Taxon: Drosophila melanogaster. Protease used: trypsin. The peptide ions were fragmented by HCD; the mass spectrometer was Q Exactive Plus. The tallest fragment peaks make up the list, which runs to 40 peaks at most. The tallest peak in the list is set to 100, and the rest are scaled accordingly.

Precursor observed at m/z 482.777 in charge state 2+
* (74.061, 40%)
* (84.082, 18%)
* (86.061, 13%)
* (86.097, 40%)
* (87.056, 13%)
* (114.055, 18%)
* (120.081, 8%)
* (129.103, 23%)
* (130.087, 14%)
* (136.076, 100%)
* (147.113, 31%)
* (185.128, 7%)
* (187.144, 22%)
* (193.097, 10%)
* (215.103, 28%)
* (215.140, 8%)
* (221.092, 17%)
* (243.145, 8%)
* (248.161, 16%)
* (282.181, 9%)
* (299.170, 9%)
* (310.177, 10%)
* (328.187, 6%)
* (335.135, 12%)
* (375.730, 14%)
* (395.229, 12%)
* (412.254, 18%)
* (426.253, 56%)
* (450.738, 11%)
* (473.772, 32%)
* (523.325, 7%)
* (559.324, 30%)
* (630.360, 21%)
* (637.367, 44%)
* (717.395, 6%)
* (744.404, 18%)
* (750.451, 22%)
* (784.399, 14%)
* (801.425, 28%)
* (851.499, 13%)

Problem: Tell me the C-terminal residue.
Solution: Lysine (K)

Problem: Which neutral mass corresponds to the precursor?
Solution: The neutral mass is 963.539 Da, from (m/z − 1.00728) × 2.

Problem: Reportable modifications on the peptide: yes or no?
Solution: Yes. Present: acetylation on the N-terminus.

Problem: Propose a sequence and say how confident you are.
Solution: [+42.0106]-ATLNKFTK
Certainty: 99%
Not ruled out: none

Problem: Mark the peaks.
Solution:
mz,ion
74.06,immonium T
84.08,immonium K-NH3
86.06,a1+
86.10,immonium L/I
87.06,immonium N
114.06,b1+
120.08,immonium F
129.10,y1-H2O+
130.09,y1-NH3+
147.11,y1+
187.14,TL-CO internal
215.10,b2+
215.14,TL internal
243.15,NK internal
248.16,y2+
310.18,b3-H2O+
328.19,b3+
375.73,y6++
395.23,y3+
426.25,y7++
473.77,parent-H2O++
523.33,y4+
637.37,y5+
717.40,b6+
750.45,y6+
851.50,y7+

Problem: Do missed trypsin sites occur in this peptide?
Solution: 1 altogether: after K5.

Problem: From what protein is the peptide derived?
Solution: HDC19372 (HDC19372, Q6II96), residues 2 to 9 (shared; other genes: 1).

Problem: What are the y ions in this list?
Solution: y1, y2, y3, y4, y5, y6 and y7.

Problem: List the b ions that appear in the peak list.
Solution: b1, b2, b3 and b6.